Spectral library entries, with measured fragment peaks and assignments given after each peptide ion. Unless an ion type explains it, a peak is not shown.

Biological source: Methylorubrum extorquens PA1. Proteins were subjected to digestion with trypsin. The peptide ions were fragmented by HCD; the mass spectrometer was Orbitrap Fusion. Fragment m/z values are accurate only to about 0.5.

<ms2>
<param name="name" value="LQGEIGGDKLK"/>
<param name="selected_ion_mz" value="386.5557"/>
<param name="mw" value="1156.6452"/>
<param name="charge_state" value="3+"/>
<moz>129.22 147.19 214.22 225.16 242.06 260.17 309.29 411.26 421.22 428.37 486.43 560.36 617.42 618.35 730.51</moz>
<intensity>607 255 80 189 368 162 221 88 76 72 72 145 999 478 171</intensity>
<ion>"y1-18" "y1" "a2" "b2-17" "b2" "y2" "y6^2" "b4-17" "y8-18^2" "b4" "y4-17" "y5" "y6" "y6 iso1" "y7"</ion>
</ms2>
Assignment confidence: very strong

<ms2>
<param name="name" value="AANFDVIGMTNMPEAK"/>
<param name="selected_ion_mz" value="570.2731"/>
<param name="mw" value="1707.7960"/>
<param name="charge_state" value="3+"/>
<moz>120.30 129.09 143.05 218.27 404.20 444.22 519.22 575.43 601.24 618.25 689.45 790.53 978.47</moz>
<intensity>247 425 177 574 259 999 271 259 202 210 246 396 439</intensity>
<ion>"Imm-F" "y1-18 or b3^2" "b2" "y2" "b4" "y4" "b5" "y5" "b6-17" "b6" "y6" "y7" "y9"</ion>
</ms2>
Assignment confidence: very strong

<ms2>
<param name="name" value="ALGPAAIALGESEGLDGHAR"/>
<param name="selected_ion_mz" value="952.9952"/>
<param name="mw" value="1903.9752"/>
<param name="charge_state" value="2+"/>
<moz>365.22 382.28 410.26 440.30 453.29 481.31 482.34 555.25 576.41 594.47 595.42 637.45 647.34 665.48 708.41 725.43 778.57 832.62 854.52 861.10 941.33 942.40 944.34 1070.49 1127.57 1128.55 1240.66 1311.77 1312.67 1424.77 1425.86 1495.89</moz>
<intensity>161 167 319 389 211 930 224 156 159 387 98 269 112 476 161 258 188 443 144 309 397 118 303 109 999 185 565 925 190 315 97 157</intensity>
<ion>"y3-18" "a5" "b5" "y4" "a6" "b6" "b6 iso1" "y5" "b7-18" "b7" "b7 iso1" "a8" "y13-18^2 or b8-18" "b8" "y7-17" "y7" "b9" "y17^2" "y8" "y18^2" "y9" "y9 iso1" "precursor-18^2" "y10" "y11" "y11 iso1" "y12" "y13" "y13 iso1" "y14" "y14 iso1" "y15"</ion>
</ms2>
Assignment confidence: very strong